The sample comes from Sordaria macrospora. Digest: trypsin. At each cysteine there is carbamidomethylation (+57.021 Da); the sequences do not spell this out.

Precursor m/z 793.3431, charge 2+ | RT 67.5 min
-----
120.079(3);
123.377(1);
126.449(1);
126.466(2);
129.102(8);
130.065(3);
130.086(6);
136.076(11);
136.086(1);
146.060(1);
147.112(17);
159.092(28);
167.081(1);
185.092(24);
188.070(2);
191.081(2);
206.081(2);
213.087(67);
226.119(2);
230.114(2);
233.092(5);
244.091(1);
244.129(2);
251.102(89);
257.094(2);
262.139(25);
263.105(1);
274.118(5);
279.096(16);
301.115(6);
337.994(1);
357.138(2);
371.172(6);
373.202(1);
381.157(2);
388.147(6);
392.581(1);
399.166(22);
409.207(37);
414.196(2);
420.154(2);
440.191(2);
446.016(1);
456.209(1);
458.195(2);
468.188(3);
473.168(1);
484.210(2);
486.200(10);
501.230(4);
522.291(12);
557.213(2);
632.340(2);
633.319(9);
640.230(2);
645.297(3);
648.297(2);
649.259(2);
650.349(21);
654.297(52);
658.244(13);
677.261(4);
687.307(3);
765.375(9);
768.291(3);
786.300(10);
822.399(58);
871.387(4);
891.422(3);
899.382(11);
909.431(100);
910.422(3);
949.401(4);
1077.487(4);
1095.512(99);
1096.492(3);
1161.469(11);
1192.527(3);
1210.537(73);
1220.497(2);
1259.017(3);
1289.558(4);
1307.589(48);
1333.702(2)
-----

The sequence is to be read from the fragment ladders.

Precursor: m/z 793.3431; charge: 2+; neutral mass: 1584.672 Da.

With water plus a proton (19.018) as the starting point, the y ladder from the C-terminus reads:
y1 147.112: +128.094 = K
y2 262.139: +115.027 = D
y3 409.207: +147.068 = F
y4 522.291: +113.084 = L/I
y5 650.349: +128.058 = Q
y6 765.375: +115.026 = D
y7 822.399: +57.024 = G
y8 909.431: +87.032 = S
y9 1095.512: +186.081 = W
y10 1210.537: +115.025 = D
y11 1307.589: +97.052 = P
Last y ion to MH+: 278.09 = a gap, perhaps D + Y, or F + M, or M + M(+15.99)

Start at 1.007 (a proton) and follow the b series from the N-terminus:
b2 279.096: +278.089 = a gap, perhaps D + Y, or M + M(+15.99)
b? 677.261: +398.165 = unidentified residues

Reading, N- to C-terminus: [gap 278.089]PDWSGDQLFDK (unresolved stretches are given as masses). L = Leu or Ile.

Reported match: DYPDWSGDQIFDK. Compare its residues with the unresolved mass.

278.089 Da is DY, whose residues add up to 278.090.
Its calculated mass is 1584.673 Da, and the precursor gives 1584.672.

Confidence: 0.99
Fragment annotation:
120.079	imm(F)
129.102	y1-18
130.086	y1-17
136.076	imm(Y)
147.112	y1
159.092	imm(W)
185.092	internal PD-28
213.087	internal PD
244.091	internal DQ
244.129	y2-18
251.102	a2
262.139	y2
274.118	internal WS
279.096	b2
301.115	internal GDQ
388.147	internal SGDQ
399.166	internal PDW
409.207	y3
414.196	internal GDQI
473.168	b4-18
486.200	internal PDWS
522.291	y4
632.340	y5-18
633.319	y5-17
645.297	y11-18(2+)
649.259	a5
650.349	y5
654.297	y11(2+)
658.244	internal PDWSGD
677.261	b5
765.375	y6
822.399	y7
891.422	y8-18
909.431	y8
1095.512	y9
1192.527	y10-18
1210.537	y10
1307.589	y11